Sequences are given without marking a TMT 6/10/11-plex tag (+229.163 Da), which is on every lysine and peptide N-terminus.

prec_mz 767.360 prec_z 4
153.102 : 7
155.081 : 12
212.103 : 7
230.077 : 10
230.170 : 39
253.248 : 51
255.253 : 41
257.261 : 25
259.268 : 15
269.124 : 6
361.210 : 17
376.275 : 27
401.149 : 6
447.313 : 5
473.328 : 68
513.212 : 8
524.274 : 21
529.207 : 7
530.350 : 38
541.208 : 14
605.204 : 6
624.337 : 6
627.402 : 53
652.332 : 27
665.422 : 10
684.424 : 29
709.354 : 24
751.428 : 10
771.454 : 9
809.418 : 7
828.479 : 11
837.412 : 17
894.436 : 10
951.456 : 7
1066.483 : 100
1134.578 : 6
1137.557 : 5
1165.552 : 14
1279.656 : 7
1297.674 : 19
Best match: MYQGGAGGDVPM[Oxidation]GDGMPGGGSNGSGPGPK
Confidence: uncertain, 55%
Runners-up: MYQGGAGGDVPMGDGM[Oxidation]PGGGSNGSGPGPK - uncertain, 40%
The peaks do not settle the modification site.
Precursor neutral mass: 3065.411 Da
Matched peaks, taking the likeliest candidate:
y1: 376.28
y2: 473.33
y3: 530.35
y4: 627.40
y5: 684.42
y6: 771.45
y7: 828.48
y13: 1297.67
b1: 361.21
b2: 524.27
b3: 652.33
b4: 709.35
b6: 837.41
b7: 894.44
b8: 951.46
b9: 1066.48
b10: 1165.55
y13-H2O: 1279.66
a3: 624.34
a6: 809.42
a10: 1137.56
internal PG: 155.08
internal PGG: 212.10
internal GGD: 230.08
internal PGGG: 269.12
internal DGMP: 401.15
internal PM[Oxidation]GDGM: 605.20
tag ion: 230.17

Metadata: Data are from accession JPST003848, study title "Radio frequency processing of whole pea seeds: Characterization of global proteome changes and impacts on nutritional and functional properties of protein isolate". Sample organism: Lathyrus oleraceus subsp. oleraceus. Conditions of this sample: material: seed protein isolate. Protein digestion was performed with trypsin. The experiment used Q Exactive as its mass spectrometer.